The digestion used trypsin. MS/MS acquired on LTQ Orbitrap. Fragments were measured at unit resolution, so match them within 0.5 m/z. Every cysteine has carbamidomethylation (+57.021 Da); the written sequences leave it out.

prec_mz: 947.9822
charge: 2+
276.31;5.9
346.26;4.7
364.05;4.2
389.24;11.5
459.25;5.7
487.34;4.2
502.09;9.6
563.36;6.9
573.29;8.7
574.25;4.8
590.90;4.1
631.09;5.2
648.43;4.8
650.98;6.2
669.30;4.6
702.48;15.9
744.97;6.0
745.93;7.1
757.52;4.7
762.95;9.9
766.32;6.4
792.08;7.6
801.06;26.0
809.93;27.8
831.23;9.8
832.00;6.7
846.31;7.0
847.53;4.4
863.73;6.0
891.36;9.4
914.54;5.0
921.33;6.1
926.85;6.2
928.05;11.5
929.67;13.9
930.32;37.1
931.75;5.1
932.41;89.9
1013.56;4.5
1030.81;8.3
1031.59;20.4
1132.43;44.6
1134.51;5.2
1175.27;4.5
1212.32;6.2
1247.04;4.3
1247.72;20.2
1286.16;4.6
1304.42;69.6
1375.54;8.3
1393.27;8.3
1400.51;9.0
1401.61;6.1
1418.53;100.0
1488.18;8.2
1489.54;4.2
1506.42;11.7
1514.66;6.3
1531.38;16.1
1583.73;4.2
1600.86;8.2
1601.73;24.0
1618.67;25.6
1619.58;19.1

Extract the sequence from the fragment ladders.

The precursor m/z of 947.9822 at charge 2+ translates to a neutral mass of 1893.950 Da.

Reading from the C-terminal end, the y series starts at water plus a proton (19.018):
y? 389.24: +370.22 = residues left unassigned
y? 502.09: +112.85 = L/I
y? 573.29: +71.20 = A
y? 702.48: +129.19 = E
y? 831.23: +128.75 = E
y? 932.41: +101.18 = T
y? 1031.59: +99.18 = V
y? 1132.43: +100.84 = T
y? 1247.72: +115.29 = D
y? 1304.42: +56.70 = G
y? 1418.53: +114.11 = N
y? 1531.38: +112.85 = L/I
y? 1618.67: +87.29 = S
From the end of the y ladder to the whole peptide (MH+): 276.29 = a gap, perhaps E + F, or E + M(+15.99), or L/I + Y

b ions: N-terminus first, starting mass one proton (1.007):
b? 364.05: +363.04 = residues left unassigned
b? 762.95: +398.90 = residues left unassigned
b? 1393.27: +630.32 = residues left unassigned
b? 1506.42: +113.15 = L/I
From: last b ion; to: whole peptide (MH+ - H2O); difference: 370.53 = residues left unassigned

That gives <gap 276.29>SLNGDTVTEEAL<gap 370.22>; these steps do not settle the rest. L is written for L/I.

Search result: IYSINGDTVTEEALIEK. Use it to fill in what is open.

The gap of 276.29 is IY, calculated 276.147.
The gap of 370.22 is IEK, calculated 370.222.
Its calculated mass is 1893.957 Da, and the precursor gives 1893.950.

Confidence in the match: 99%
Fragment matches:
364.05 b3
389.24 y3
459.25 b4-H2O
502.09 y4
573.29 y5
631.09 b6-NH3
702.48 y6
762.95 b7
766.32 y14²⁺
809.93 y15²⁺
831.23 y7
846.31 b8-H2O
891.36 y16²⁺
932.41 y8
1013.56 y9-H2O
1031.59 y9
1132.43 y10
1175.27 b11-H2O
1247.72 y11
1304.42 y12
1375.54 b13-H2O
1393.27 b13
1400.51 y13-H2O
1418.53 y13
1489.54 b14-NH3
1506.42 b14
1514.66 y14-NH3
1531.38 y14
1601.73 b15-H2O or y15-NH3
1618.67 y15